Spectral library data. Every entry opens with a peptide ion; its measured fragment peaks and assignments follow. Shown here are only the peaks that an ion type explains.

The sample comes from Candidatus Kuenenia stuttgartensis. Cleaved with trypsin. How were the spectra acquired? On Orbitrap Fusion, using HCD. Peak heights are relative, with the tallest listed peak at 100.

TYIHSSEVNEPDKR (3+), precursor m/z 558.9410
136.077 9.5 = imm. Y
143.598 6.4 = y2-17^2+
175.120 30.6 = y1
225.100 14.5 = internal HS
226.083 6.7 = internal NE-18
237.125 92.5 = a2
244.094 6.5 = internal NE
251.152 20.5 = internal IH
258.152 26.6 = y4^2+
265.120 49.6 = b2
303.215 100.0 = y2
313.668 10.8 = y5-18^2+
418.243 7.9 = y3
433.211 24.0 = y11^3+
441.175 9.3 = internal HSSE
470.906 13.0 = y12^3+
515.265 11.9 = b4
515.296 85.0 = y4
580.784 27.4 = y10^2+
602.297 7.7 = b5
626.328 7.7 = y5-18
640.308 20.3 = y11-18^2+
644.339 21.1 = y5
649.313 51.7 = y11^2+
705.856 18.2 = y12^2+
741.355 15.3 = y6-17
758.383 40.8 = y6
800.360 19.8 = b7-18
818.371 36.2 = b7
857.456 7.7 = y7
917.441 21.2 = b8
1031.485 15.8 = b9
1073.526 15.9 = y9
1160.561 27.1 = y10
Estimated probability: 0.99

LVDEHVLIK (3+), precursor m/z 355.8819
129.103 49.2 = y1-18
130.087 62.0 = y1-17
147.114 62.3 = y1
185.166 49.8 = a2
213.161 15.0 = b2
242.188 3.4 = y2-18
260.198 22.8 = y2
305.209 13.2 = y5^2+
348.168 14.2 = internal EHV-18
350.220 16.3 = internal HVL
360.726 7.5 = y6-18^2+
364.127 18.8 = internal DEH-18
366.179 26.6 = internal EHV
373.283 21.0 = y3
382.138 96.3 = internal DEH
427.245 7.6 = y7^2+
463.305 7.0 = internal HVLI
472.352 18.9 = y4
479.264 10.9 = internal EHVL
481.206 100.0 = internal VDEH
566.296 9.0 = a5
576.281 3.7 = b5-18
594.291 49.2 = b5
609.411 13.1 = y5
665.365 3.2 = a6
693.360 11.1 = b6
738.455 5.3 = y6
853.482 11.5 = y7
Estimated probability: 0.99